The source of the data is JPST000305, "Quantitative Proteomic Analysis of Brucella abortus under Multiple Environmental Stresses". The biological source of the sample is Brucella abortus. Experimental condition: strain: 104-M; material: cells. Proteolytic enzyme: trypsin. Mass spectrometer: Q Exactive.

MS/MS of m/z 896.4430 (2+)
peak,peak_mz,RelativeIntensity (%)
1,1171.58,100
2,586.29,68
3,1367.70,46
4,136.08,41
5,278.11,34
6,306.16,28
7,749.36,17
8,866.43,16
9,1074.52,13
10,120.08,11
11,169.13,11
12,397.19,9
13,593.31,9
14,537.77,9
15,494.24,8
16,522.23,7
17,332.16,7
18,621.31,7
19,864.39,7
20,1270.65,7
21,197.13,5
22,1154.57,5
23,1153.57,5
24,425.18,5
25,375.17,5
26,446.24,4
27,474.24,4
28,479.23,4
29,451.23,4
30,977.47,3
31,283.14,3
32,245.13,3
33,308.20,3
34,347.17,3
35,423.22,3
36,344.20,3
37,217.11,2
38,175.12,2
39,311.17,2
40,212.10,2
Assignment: GGYFPVPPIDSLQDMR
Est. probability: 99%
PTMs: none
Formula: C81H122N20O24S
Monoisotopic mass: 1790.8662 Da
Matched intensity: 89%
Bonds covered: 10 of 15
Organism: Brucella abortus
Observed mass: 1790.871 Da
Explained peaks: 1171.58 (y10); 586.29 (y10^2); 1367.70 (y12); 136.08 (Imm-Y); 278.11 (b3); 306.16 (y2); 749.36 (y6); 1074.52 (y9); 120.08 (Imm-F); 169.13 (internal PV-CO); 397.19 (a4); 593.31 (a6); 537.77 (y9^2); 494.24 (a5); 522.23 (b5); 621.31 (b6); 864.39 (y7); 1270.65 (y11); 197.13 (internal PV); 1154.57 (y10-H2O isotope); 1153.57 (y10-H2O); 425.18 (b4); 977.47 (y8); 245.13 (internal FP); 308.20 (internal PPI); 423.22 (internal PPID); 344.20 (internal FPV); 175.12 (y1)